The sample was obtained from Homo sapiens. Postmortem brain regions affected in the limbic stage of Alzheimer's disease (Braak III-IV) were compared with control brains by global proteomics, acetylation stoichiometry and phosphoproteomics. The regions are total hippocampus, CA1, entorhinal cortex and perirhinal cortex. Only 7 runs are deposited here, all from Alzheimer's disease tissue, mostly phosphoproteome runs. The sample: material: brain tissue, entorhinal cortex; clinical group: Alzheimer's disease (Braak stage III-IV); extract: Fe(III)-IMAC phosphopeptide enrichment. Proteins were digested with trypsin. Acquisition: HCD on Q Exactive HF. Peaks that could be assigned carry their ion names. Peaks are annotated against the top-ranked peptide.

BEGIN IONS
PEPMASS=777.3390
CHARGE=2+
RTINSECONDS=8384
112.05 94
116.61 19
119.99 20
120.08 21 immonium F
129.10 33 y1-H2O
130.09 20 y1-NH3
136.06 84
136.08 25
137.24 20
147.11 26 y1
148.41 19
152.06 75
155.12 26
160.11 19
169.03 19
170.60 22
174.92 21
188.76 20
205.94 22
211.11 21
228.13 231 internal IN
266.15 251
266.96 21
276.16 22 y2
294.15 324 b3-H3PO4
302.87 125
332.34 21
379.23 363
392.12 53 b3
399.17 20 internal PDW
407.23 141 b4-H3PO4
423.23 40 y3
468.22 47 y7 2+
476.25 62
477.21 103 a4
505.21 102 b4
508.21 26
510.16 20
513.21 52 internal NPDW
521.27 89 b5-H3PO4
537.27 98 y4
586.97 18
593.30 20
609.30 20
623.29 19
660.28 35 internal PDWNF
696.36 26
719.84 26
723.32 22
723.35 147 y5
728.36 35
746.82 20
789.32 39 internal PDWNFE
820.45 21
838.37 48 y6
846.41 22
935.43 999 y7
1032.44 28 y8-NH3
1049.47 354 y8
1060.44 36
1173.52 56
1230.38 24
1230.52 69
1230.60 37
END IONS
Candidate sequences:
#1 (-17.03)-QS(+79.97)IINPDWNFEK, 99%
Formula: C68H97N16O24P
Calculated mass: 1552.6599 Da
Source protein: Vesicle-fusing ATPase (NSF, P46459)
Position in protein: 206-217
Order not fixed by the main ion series: Q1-I3